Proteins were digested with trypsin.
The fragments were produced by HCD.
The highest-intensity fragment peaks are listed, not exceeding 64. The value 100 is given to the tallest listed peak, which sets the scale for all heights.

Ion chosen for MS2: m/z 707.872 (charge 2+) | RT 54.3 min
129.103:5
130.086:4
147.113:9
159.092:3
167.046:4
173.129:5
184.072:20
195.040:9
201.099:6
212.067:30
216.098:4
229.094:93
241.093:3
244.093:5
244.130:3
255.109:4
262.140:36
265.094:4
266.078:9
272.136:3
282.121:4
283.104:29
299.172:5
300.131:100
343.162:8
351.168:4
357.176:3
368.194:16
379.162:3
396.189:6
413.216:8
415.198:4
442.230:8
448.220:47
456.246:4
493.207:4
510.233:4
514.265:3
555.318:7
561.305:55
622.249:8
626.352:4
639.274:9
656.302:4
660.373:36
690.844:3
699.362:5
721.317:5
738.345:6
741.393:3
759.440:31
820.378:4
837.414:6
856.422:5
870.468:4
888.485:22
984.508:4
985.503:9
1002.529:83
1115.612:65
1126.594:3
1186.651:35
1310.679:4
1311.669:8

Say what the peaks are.
147.113 (y1 +K) | 262.140 (y2 +D) | 448.220 (y3 +W) | 561.305 (y4 +L) | 660.373 (y5 +V) | 759.440 (y6 +V) | 888.485 (y7 +Q[+0.9840]) | 1002.529 (y8 +N) | 1115.612 (y9 +L) | 1186.651 (y10 +A) | 229.094 (b2 +NN) | 300.131 (b3 +A) | 413.216 (b4 +L) | 656.302 (b6 +NQ[+0.9840]) | 129.103 (y1-H2O) | 130.086 (y1-NH3) | 244.130 (y2-H2O) | 870.468 (y7-H2O) | 984.508 (y8-H2O) | 985.503 (y8-NH3) | 212.067 (b2-NH3) | 282.121 (b3-H2O) | 283.104 (b3-NH3) | 396.189 (b4-NH3) | 510.233 (b5-NH3) | 639.274 (b6-NH3) | 738.345 (b7-NH3) | 837.414 (b8-NH3) | 201.099 (a2) | 272.136 (a3) | 699.362 (precursor-NH3++) | 216.098 (int. NQ[+0.9840]-CO) | 244.093 (int. NQ[+0.9840]) | 299.172 (int. NAL) | 343.162 (int. NQ[+0.9840]V) | 357.176 (int. LNQ[+0.9840]) | 415.198 (int. LWD) | 442.230 (int. NQ[+0.9840]VV) | 456.246 (int. LNQ[+0.9840]V) | 514.265 (int. VLWD) | 159.092 (imm. W)

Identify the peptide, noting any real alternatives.
  NNALNQ[+0.9840]VVLWDK, 99%

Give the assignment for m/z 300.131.
The m/z 300.131 peak is b3, meaning the first 3 residues (NNA), charge 1+.

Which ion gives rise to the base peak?
m/z 300.131 is due to b3, that is, the first 3 residues (NNA), charge 1+.